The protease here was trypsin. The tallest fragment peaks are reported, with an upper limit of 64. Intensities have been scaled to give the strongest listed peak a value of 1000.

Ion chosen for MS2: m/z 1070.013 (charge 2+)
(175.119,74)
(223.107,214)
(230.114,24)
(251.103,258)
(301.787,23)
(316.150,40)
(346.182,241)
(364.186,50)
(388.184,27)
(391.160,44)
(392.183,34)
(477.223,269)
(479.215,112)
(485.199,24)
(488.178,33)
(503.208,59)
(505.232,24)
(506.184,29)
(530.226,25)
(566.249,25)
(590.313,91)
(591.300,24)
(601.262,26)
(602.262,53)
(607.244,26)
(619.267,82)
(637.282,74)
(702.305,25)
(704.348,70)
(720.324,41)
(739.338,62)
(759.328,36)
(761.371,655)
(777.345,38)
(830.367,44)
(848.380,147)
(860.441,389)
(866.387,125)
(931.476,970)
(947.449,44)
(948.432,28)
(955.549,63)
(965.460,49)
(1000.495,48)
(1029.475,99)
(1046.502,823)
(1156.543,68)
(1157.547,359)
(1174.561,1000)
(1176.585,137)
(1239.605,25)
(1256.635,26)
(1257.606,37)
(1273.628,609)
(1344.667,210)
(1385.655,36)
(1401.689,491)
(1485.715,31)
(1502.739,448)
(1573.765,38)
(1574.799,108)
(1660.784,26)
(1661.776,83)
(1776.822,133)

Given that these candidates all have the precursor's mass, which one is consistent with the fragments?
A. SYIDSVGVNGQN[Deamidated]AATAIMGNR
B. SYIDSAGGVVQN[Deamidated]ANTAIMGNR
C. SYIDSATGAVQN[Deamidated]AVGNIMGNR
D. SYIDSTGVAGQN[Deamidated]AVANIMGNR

Best fit: C
Count the b and y ions that match: 10 for A, 12 for B, 22 for C and 11 for D.

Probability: 0.99
Peaks accounted for: y1 at 175.119, y3 at 346.182, y4 at 477.223, y5 at 590.313, y6 at 704.348, y7 at 761.371, y8 at 860.441, y9 at 931.476, y10 at 1046.502, y11 at 1174.561, y12 at 1273.628, y13 at 1344.667, y14 at 1401.689, y15 at 1502.739, y16 at 1573.765, b2 at 251.103, b3 at 364.186, b4 at 479.215, b5 at 566.249, b6 at 637.282, b9 at 866.387, b10 at 965.460, y10-NH3 at 1029.475, y15-NH3 at 1485.715, b6-H2O at 619.267, b7-H2O at 720.324, b8-H2O at 777.345, b9-H2O at 848.380, b10-H2O at 947.449, b18-NH3 at 1776.822, a2 at 223.107, int. ATG at 230.114, int. IDS at 316.150, int. YID at 392.183